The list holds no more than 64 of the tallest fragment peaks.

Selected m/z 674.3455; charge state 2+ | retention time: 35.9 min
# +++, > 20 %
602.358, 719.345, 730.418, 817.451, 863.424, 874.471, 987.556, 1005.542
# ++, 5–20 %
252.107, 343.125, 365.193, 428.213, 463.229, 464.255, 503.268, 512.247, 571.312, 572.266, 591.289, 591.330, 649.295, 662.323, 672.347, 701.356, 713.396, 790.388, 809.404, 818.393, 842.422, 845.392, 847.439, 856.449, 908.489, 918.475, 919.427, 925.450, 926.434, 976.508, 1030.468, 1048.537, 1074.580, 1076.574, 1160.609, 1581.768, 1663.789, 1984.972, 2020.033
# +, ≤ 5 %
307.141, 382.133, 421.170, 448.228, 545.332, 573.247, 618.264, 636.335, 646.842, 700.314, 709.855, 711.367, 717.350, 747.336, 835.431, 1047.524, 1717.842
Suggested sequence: GESSLGSQGSLGLR (confidence 0.99)
Formula: C54H94N18O22
Precursor error: -1.9 ppm
Share of listed intensity explained: 36%
Backbone bonds with an ion: 7 of 13
Annotation: 545.332: y5; 602.358: y6; 730.418: y7; 817.451: y8; 874.471: y9; 987.556: y10; 1074.580: y11; 618.264: b7; 713.396: y7-NH3; 856.449: y9-H2O; 343.125: b4-H2O
Apparently also in the isolation window: KTQNVYELQEAGAQGVC[Carbamidomethyl]K [z=3] - 307.141: y2; 463.229: y4; 591.289: y5; 662.323: y6; 719.345: y7; 790.388: y8; 863.424: b7; 919.427: y9; 976.508: b8

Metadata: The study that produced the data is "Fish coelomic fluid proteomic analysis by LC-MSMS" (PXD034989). Digested with trypsin. Recorded on timsTOF Pro.